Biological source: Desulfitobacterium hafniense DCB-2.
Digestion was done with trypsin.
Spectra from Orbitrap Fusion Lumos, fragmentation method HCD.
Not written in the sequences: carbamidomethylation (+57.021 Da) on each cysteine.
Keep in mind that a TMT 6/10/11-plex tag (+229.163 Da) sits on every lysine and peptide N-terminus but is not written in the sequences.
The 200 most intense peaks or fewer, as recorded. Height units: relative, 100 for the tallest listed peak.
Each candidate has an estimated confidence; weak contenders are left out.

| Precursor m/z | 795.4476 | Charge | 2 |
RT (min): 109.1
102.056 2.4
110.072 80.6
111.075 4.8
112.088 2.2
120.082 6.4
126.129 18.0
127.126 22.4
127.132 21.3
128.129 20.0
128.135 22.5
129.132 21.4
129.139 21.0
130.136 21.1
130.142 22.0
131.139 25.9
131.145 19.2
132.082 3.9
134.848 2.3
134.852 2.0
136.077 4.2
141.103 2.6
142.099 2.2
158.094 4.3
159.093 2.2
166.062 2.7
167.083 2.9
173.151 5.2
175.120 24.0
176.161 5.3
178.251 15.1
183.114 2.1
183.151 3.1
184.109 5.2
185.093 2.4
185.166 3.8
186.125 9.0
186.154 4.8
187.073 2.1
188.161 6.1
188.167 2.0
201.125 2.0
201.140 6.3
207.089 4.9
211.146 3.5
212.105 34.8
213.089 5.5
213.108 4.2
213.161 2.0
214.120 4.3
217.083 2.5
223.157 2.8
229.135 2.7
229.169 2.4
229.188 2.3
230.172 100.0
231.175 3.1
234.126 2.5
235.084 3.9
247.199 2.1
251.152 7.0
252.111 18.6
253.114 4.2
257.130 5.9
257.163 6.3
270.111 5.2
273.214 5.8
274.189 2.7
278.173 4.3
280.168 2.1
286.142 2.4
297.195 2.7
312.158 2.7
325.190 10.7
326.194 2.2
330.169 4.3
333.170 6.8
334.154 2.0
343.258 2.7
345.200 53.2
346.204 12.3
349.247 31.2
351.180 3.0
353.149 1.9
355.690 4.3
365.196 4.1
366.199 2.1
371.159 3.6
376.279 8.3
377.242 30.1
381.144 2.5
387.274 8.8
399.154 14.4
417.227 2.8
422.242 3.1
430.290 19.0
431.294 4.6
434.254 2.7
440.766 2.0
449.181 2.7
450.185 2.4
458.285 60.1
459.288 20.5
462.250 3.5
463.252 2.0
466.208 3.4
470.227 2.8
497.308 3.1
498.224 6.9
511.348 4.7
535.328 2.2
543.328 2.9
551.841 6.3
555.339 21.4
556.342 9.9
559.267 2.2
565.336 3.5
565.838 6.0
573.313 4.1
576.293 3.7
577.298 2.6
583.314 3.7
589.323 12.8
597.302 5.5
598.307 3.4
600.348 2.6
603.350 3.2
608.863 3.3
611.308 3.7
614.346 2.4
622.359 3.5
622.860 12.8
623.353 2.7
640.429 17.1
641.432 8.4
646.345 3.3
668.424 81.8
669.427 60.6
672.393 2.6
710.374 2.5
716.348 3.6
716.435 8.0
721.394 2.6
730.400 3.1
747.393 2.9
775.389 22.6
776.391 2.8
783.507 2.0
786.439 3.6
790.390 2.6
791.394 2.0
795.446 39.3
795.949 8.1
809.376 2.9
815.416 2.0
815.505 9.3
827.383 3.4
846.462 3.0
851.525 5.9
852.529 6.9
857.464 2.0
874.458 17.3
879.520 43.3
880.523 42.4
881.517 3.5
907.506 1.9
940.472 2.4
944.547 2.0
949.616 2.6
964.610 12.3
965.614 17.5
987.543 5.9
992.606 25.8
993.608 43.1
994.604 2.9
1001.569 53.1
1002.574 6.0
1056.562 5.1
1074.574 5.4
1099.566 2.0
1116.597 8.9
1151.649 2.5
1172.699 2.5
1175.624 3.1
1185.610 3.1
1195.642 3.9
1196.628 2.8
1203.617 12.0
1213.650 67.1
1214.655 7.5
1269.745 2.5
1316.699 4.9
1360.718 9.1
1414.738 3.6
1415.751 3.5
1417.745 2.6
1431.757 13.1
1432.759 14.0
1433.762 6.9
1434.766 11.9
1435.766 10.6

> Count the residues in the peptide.
Number of residues: 12.

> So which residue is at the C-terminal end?
Arginine (R)

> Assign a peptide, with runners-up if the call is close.
FPDGEVLSEIVR
Confidence: almost certain
Alternatives: n/a

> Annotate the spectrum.
immonium E	102.056
immonium R-17	112.088
immonium F	120.082
reporter ion	126.129
reporter ion	127.126
reporter ion	127.132
reporter ion	128.129
reporter ion	128.135
reporter ion	129.132
reporter ion	129.139
reporter ion	130.136
reporter ion	130.142
reporter ion	131.139
reporter ion	131.145
y1-17	158.094
y1	175.120
cleaved tag	230.172
cleaved tag iso1	231.175
y2-17	257.163
internal-PDG	270.111
y2	274.189
internal-GEV	286.142
internal-LSE-18	312.158
internal-LSE	330.169
a1	349.247
b1	377.242
y3	387.274
internal-PDGE	399.154
internal-PDGEV	498.224
b3	589.323
y5	603.350
internal-PDGEVL	611.308
b4	646.345
y6	716.435
a5	747.393
b5	775.389
b5 iso1	776.391
prec-18^2	786.439
prec^2	795.446
prec^2 iso1	795.949
y7	815.505
a6	846.462
b6	874.458
y8	944.547
b7	987.543
y9	1001.569
y9 iso1	1002.574
b8-18	1056.562
b8	1074.574
y10-17	1099.566
y10	1116.597
a9	1175.624
b9-18	1185.610
y11-18	1195.642
y11-17	1196.628
b9	1203.617
y11	1213.650
y11 iso1	1214.655
b10	1316.699

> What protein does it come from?
Metal dependent phosphohydrolase (Dhaf_4392, B8FVJ5), residues 103 to 114.